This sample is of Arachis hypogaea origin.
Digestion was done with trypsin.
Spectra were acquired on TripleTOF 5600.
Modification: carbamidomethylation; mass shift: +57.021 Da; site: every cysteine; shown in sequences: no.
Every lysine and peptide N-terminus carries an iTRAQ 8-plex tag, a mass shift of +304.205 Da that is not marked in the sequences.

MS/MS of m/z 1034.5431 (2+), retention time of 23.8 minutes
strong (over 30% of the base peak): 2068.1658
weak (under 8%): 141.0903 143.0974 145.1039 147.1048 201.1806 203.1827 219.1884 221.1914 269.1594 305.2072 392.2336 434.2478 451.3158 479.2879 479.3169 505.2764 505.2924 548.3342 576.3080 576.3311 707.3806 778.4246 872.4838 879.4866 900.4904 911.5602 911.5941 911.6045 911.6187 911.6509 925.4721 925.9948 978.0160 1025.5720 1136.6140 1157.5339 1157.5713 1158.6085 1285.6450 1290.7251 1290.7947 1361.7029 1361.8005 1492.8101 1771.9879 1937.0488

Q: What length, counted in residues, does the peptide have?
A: Length: 13 residues.

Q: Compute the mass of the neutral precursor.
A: By the relation M = (m/z − 1.00728) × 2, M is 2067.072 Da.

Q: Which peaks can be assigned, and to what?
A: 269.16 [y2], 434.25 [b1], 505.29 [b2], 548.33 [a3], 576.33 [b3], 707.38 [b4], 900.49 [b11^2+], 911.59 [y5], 1025.57 [prec-H2O^2+], 1157.53 [b8], 1290.73 [y8], 1492.81 [y10], 1937.05 [b12]

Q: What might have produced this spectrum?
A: EAAMATYDKPIHI [firm]

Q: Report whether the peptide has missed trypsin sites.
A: No missed sites.

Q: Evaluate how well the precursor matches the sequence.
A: The theoretical value, m/z 1034.5715, yields a relative error of -27.4 ppm.

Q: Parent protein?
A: Dihydrolipoyl dehydrogenase (Ahy_B01g055422, A0A445AW73), residues 497 to 509; number of other genes with the same peptide: 1.

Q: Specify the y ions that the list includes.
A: y2, y5, y8 and y10.